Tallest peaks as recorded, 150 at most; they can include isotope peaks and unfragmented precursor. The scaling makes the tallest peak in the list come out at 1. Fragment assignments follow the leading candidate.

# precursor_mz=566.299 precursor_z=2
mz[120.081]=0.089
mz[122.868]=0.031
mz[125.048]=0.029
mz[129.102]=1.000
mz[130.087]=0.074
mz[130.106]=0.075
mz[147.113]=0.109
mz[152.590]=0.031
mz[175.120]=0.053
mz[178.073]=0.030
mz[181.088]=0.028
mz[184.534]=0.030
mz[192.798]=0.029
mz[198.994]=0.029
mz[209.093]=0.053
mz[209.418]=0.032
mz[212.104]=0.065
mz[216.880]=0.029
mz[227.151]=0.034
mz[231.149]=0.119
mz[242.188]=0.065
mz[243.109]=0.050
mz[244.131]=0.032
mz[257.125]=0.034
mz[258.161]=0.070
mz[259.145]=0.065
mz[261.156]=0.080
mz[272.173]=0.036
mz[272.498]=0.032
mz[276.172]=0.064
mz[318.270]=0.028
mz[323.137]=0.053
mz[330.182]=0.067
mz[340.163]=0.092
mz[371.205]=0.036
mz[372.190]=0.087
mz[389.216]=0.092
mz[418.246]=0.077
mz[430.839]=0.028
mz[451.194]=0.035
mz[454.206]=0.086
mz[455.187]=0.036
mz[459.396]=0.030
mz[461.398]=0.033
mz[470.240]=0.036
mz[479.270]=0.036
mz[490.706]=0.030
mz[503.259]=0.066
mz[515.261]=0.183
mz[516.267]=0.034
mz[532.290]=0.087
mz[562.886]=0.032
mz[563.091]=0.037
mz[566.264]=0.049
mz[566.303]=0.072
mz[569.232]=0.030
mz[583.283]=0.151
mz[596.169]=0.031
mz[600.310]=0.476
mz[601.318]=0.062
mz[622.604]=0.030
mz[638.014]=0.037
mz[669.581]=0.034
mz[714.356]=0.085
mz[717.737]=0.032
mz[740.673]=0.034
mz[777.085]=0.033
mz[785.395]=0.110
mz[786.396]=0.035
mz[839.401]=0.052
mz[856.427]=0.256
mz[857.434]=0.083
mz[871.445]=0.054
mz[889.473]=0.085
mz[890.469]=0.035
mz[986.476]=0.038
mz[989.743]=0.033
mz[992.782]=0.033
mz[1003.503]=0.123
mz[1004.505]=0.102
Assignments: 120.081 -> F immonium | 129.102 -> y1-H2O | 130.087 -> y1-NH3 | 130.106 -> y1-H2O isotope | 147.113 -> y1 | 212.104 -> int NP | 243.109 -> int NQ | 244.131 -> y2-NH3 | 257.125 -> int AAN | 258.161 -> b2-H2O | 259.145 -> b2-NH3 | 261.156 -> y2 | 276.172 -> b2 | 330.182 -> b3-NH3 | 340.163 -> int PNQ | 371.205 -> y3-H2O | 389.216 -> y3 | 418.246 -> b4 | 454.206 -> int NPNQ | 503.259 -> y4 | 515.261 -> b5-NH3 | 516.267 -> b5-NH3 isotope | 532.290 -> b5 | 566.303 -> p++ | 583.283 -> y5-NH3 | 600.310 -> y5 | 601.318 -> y5 isotope | 714.356 -> y6 | 785.395 -> y7 | 786.396 -> y7 isotope | 839.401 -> y8-NH3 | 856.427 -> y8 | 857.434 -> y8 isotope | 871.445 -> b8 | 986.476 -> y9-NH3 | 1003.503 -> y9 | 1004.505 -> y9 isotope
Best candidate: KFAANPNQNK [99%]
PTMs: none | Elemental formula: C49H78N16O15 | Intensity explained: 72% | Cleavages seen: 9 of 9 | Precursor neutral mass: 1130.583 Da

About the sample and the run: Species sampled: Homo sapiens. Sample conditions: clinical group: histologically normal; time: fetal; material: liver; extract: basic reversed-phase peptide fractionation; method: basic reversed-phase fractionation, LTQ Orbitrap Elite; fraction: 09. Tandem mass spectra were obtained by HCD.